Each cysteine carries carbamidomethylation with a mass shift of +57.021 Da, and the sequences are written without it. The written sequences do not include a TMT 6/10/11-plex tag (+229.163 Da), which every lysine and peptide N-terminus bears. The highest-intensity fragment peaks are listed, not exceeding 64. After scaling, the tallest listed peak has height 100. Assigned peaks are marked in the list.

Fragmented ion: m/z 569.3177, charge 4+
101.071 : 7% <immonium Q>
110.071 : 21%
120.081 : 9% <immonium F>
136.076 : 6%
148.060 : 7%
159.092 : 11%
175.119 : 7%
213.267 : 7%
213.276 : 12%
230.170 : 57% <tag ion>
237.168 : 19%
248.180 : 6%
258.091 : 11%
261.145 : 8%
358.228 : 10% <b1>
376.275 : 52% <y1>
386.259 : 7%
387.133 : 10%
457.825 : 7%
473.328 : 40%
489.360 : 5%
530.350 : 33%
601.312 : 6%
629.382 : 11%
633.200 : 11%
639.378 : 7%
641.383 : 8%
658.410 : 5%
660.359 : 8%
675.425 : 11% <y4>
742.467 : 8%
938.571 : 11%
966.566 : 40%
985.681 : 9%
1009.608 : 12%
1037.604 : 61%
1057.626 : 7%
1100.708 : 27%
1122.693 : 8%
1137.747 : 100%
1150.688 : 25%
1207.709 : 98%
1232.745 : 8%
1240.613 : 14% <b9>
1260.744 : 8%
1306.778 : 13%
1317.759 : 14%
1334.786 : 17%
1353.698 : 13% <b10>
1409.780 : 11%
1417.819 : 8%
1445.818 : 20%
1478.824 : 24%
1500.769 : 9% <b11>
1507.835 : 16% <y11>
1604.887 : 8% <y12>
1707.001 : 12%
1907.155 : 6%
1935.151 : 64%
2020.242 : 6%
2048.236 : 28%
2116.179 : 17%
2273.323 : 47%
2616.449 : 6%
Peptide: QPSQPPPQEIFVPTTK plus a sodium ion in place of a proton (+21.982 Da), site not determined
How sure: weak

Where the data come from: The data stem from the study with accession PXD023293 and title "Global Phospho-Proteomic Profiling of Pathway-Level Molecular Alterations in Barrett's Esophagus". The biological source of the sample is Homo sapiens. Sample details: material: esophageal biopsy; multiplexed: Barrett's esophagus, paired adjacent normal and non-Barrett's control biopsies. Protein cleavage by trypsin. The data come from Q Exactive HF-X. The peak lists were processed by MaxQuant, which moves fragments of known charge to their 1+ m/z.